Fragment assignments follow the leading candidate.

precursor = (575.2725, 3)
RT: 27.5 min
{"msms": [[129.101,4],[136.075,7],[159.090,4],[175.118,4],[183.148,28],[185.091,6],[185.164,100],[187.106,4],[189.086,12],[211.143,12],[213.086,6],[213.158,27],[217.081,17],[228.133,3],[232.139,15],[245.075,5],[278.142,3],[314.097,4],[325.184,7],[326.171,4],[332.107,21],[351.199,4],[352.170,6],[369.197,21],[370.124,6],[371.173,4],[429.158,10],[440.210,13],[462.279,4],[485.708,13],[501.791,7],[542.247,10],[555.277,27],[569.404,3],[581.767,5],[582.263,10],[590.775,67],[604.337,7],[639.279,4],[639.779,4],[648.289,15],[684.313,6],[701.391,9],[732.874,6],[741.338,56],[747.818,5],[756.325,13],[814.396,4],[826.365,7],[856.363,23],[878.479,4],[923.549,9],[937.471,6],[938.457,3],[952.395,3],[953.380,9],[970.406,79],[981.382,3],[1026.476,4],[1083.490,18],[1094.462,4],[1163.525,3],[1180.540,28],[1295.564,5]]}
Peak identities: y1 +R (175.118) | y2 +H(+57.02) (369.197) | y3 +W (555.277) | y3++ (278.142) | y4 +E (684.313) | y5 +G (741.338) | y5++ (371.173) | y6 +D (856.363) | y7 +N (970.406) | y7++ (485.708) | y8 +I (1083.490) | y8++ (542.247) | y9 +P (1180.540) | y9++ (590.775) | y10 +D (1295.564) | y10++ (648.289) | y12++ +SE (756.325) | b2 +LV (213.158) | y2-NH3 (352.170) | y7-H2O (952.395) | y7-NH3 (953.380) | y9-NH3 (1163.525) | y9-H2O++ (581.767) | y9-NH3++ (582.263) | y10-H2O++ (639.279) | y10-NH3++ (639.779) | y12-NH3++ (747.818) | a2 (185.164) | int(PI-CO) (183.148) | int(DP-CO) (185.091) | int(VS) (187.106) | int(SE-CO) (189.086) | int(PI) (211.143) | int(DP) (213.086) | int(SE) (217.081) | int(IN) (228.133) | int(ED) (245.075) | int(SED-H2O) (314.097) | int(PIN) (325.184) | int(DPI) (326.171) | int(SED) (332.107) | int(SEDP) (429.158) | int(DPIN) (440.210) | immonium W (159.090)
First choice: LVSEDPINDGEWH(+57.02)R
Match confidence: 70%
Measured neutral mass: 1722.796 Da

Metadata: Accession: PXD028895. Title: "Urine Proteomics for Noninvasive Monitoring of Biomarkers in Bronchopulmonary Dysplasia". Source organism: Homo sapiens. Experimental condition: material: urine; time: within 72 hours of birth; extract: MStern Blotting tryptic digest. Proteins were digested with trypsin. Spectra were recorded on Q Exactive using HCD fragmentation.